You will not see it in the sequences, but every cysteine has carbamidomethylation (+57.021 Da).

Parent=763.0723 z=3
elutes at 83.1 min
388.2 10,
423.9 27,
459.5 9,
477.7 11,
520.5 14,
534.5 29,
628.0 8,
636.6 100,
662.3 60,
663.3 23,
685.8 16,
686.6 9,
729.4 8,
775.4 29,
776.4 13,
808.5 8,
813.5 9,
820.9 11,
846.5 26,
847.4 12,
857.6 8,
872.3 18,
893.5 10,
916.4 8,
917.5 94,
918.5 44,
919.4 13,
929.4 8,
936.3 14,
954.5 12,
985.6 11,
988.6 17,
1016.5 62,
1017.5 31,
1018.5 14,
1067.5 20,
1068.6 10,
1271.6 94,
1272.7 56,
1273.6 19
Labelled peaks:
  916.4 y(8)
  1271.6 y(11)
  636.6 y(11)²⁺
  685.8 y(12)²⁺
  813.5 y(15)²⁺
  662.3 b(6)
  775.4 b(7)
  846.5 b(8)
  423.9 b(8)²⁺
  917.5 b(9)
  459.5 b(9)²⁺
  1016.5 b(10)
  872.3 b(16)²⁺
  936.3 b(17)²⁺
  985.6 b(18)²⁺
  388.2 b(3)-NH3 or b(7)²⁺
  663.3 b(6) isotope
  776.4 b(7) isotope
  847.4 b(8) isotope
  918.5 b(9) isotope
  1017.5 b(10) isotope
  1272.7 y(11) isotope
Likeliest peptide: RFTAADLAAVPEESRKQVLGE
Confidence in the match: very high
Formula: C99H163N29O33
Theoretical neutral mass: 2286.1968 Da
Share of listed intensity explained: 77%
Cleavages seen: 9 of 20
From protein: Polyadenylate-binding protein, cytoplasmic and nuclear (pab1, P31209)
Protein positions: 571-591
Taxon: Schizosaccharomyces pombe

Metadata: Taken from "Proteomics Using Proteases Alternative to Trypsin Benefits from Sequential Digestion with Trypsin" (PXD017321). Organism of origin: Schizosaccharomyces pombe OY26. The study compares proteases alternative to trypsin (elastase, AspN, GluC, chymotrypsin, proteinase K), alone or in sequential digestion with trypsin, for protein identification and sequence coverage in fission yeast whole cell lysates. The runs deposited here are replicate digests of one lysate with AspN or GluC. Proteins were proteolysed with Glu-C. Instrument and fragmentation method: LTQ Orbitrap Elite, CID. Low-resolution MS/MS; allow 0.5 m/z on fragment masses.